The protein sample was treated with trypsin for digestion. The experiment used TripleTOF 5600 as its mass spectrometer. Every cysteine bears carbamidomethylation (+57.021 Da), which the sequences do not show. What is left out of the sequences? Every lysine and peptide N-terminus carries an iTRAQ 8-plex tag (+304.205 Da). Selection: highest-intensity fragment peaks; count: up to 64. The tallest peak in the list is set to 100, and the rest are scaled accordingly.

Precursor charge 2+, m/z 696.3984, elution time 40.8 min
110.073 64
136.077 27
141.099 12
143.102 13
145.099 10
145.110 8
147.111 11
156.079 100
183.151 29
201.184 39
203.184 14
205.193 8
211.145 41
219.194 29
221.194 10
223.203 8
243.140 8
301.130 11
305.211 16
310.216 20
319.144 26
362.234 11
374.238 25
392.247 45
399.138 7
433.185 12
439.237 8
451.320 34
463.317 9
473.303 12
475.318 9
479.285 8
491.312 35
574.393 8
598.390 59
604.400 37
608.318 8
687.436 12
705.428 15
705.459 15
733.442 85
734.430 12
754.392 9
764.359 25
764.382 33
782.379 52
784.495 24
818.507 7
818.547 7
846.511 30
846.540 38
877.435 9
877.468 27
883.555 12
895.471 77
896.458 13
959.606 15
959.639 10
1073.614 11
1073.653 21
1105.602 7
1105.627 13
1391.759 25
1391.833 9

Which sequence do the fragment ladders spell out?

The neutral mass is 1390.782 Da for the 2+ precursor at m/z 696.3984.

From a start of water plus a proton (19.018), the y ions read from the C-terminal end:
y1 156.079: +137.061 = H
y2 319.144: +163.065 = Y
y3 433.185: +114.041 = N
Going from the last y ion to the whole peptide (MH+): 958.60 = an unread stretch

b series, read from the N-terminus, starting from a proton (1.007):
b1 392.247: +391.240 = S with the terminal +304.21
b2 491.312: +99.065 = V
b3 604.400: +113.088 = L/I
b4 733.442: +129.042 = E
b5 846.511: +113.069 = L/I
b6 959.606: +113.095 = L/I
b7 1073.653: +114.047 = N
Delta mass, final b ion to full peptide (MH+ minus water): 300.13 = a gap consistent with H + Y, or N + W

Sequence matched: SVLELLNYH (theoretical mass 1390.776 Da). Telling L from I takes more than these masses.

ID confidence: 0.99
Fragment matches:
156.079 y1
319.144 y2
433.185 y3
392.247 b1
491.312 b2
604.400 b3
733.442 b4
846.511 b5
959.606 b6
1073.653 b7
301.130 y2-H2O
473.303 b2-H2O
463.317 a2
110.073 immonium H
136.077 immonium Y
305.211 tag ion
Further peaks fit a co-eluting peptide: SSESSIPLVVSVFK (3+, m/z 696.41): y1 451.320, y2 598.390, b3 608.318, y4 784.495, y5 883.555, b6 895.471, b8 1105.602